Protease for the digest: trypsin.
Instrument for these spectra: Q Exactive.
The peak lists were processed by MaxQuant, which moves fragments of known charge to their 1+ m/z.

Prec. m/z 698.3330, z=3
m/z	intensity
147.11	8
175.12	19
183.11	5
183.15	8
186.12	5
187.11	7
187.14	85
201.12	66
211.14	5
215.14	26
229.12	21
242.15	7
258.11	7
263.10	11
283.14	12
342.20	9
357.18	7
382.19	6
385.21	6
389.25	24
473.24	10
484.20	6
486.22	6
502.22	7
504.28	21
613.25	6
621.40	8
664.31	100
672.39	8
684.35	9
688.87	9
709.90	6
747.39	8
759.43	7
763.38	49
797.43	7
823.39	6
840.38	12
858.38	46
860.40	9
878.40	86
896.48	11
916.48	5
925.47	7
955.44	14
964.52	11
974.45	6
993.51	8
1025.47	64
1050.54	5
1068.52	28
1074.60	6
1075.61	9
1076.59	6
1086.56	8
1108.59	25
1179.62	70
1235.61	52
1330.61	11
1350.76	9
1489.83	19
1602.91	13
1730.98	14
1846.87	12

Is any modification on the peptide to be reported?
Yes. What should be reported: carbamidomethylation on C13.

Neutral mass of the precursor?
A neutral mass of 2091.977 Da follows from (m/z − 1.00728) × 3.

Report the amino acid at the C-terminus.
It is arginine (R).

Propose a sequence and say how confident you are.
DLQEDKEPLFDVC(cam)DTLR, very high

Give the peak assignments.
y1 175.12
y3 389.25
y4 504.28
y5 664.31
y6 763.38
y6 2+ 382.19
y7 878.40
y8 1025.47
y10 1235.61
b2 229.12
b3 357.18
b4 486.22
b7 858.38
b8 955.44
b9 1068.52
b11 1330.61
y3-H2O 2+ 186.12
y7-H2O 860.40
y15-H2O 1846.87
b7-H2O 840.38
a2 201.12
internal PL-CO 183.15
internal TL-CO 187.14
internal PL 211.14
internal TL 215.14
internal LQ 242.15
internal QE 258.11
internal FD 263.10
internal PLFD 473.24
internal EDKE 502.22

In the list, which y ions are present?
y1, y3, y4, y5, y6, y7, y8 and y10.

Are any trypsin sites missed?
The chain stayed uncut after K6, which makes 1.

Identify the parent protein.
Argininosuccinate lyase (NEMVEDRAFT_v1g172052, A7SM51), residues 307 to 323.